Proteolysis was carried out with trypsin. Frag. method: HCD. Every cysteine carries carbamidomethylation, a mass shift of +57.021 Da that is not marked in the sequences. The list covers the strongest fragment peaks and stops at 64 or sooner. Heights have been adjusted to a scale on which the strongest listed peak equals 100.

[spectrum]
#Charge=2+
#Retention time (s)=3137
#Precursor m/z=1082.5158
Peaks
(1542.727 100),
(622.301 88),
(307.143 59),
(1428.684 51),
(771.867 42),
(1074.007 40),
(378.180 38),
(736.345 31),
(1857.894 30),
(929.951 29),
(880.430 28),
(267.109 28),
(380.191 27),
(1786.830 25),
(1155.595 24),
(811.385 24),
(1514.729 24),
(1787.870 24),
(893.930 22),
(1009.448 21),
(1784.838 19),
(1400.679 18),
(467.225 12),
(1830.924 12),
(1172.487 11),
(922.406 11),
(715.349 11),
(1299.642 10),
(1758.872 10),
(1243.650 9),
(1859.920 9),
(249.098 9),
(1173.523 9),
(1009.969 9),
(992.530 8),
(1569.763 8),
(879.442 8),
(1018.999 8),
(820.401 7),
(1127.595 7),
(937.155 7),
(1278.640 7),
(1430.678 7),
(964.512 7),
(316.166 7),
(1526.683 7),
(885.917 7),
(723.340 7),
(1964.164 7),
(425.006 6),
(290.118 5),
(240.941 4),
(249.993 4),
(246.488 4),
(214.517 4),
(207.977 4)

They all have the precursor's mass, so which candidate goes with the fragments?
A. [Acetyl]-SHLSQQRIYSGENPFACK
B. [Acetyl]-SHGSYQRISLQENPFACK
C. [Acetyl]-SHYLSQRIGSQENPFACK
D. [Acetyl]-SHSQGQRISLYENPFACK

Answer: A

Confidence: confident, 99%
Assignments:
249.098,b2-H2O
267.109,b2
290.118,y2-NH3
307.143,y2
316.166,internal-PFA
378.180,y3
380.191,b3
467.225,b4
622.301,y5
723.340,b6
736.345,y6
771.867,b13++
811.385,b14-H2O++
820.401,b14++
879.442,b7
893.930,b15++
922.406,y8
992.530,b8
1009.448,y9
1074.007,precursor-NH3++
1127.595,a9
1155.595,b9
1299.642,b11
1428.684,b12
1514.729,a13
1542.727,b13
1569.763,y13
1784.838,y15
1786.830,b15
1857.894,b16